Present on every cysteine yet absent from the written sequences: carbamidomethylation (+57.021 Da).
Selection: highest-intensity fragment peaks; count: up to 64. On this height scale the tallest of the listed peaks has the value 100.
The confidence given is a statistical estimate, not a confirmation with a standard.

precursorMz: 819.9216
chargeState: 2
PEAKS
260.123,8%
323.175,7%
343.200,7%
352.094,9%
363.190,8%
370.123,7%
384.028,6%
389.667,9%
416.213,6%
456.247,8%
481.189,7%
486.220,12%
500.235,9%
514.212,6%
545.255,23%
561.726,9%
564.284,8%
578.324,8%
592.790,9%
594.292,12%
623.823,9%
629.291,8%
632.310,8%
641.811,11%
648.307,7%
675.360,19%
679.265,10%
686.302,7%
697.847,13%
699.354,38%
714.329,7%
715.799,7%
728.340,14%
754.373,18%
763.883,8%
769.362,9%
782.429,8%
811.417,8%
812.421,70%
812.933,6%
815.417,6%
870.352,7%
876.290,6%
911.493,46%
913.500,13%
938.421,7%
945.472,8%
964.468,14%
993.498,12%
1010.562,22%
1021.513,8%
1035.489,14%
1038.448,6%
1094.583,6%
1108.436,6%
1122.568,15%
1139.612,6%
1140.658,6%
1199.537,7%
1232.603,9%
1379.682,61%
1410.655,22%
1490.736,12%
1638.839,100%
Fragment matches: y7 = 812.421, y12-NH3 = 1379.682, y8 = 911.493, y5-NH3 = 545.255, y9 = 1010.562, y6 = 675.360, y13-H2O++ = 754.373, y10-NH3 = 1122.568, b8 = 964.468, b6 = 728.340, internal-QEEV = 486.220, b4 = 500.235, y3 = 363.190, precursor-NH3++ = 811.417, y8++ = 456.247, a3 = 343.200, y10 = 1139.612, y4-H2O = 416.213
Best match: LEQEEVVHLQATDK
Assignment confidence: 90%
PTMs: none
Formula: C70H115N19O26
Calculated mass: 1637.8261 Da
Error: +1.6 ppm
Bonds covered: 6 of 13

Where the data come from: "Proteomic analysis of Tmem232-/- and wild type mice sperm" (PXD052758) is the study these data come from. Taxonomy: Mus musculus. Sample details: material: sperm from caudal epididymis; time: 8 weeks old; multiplexed genotypes: Tmem232 knockout and wild type. Proteins were proteolysed with trypsin. Measured on timsTOF Pro. Processing: isotope clusters collapsed and converted to charge 1; other peaks left as measured.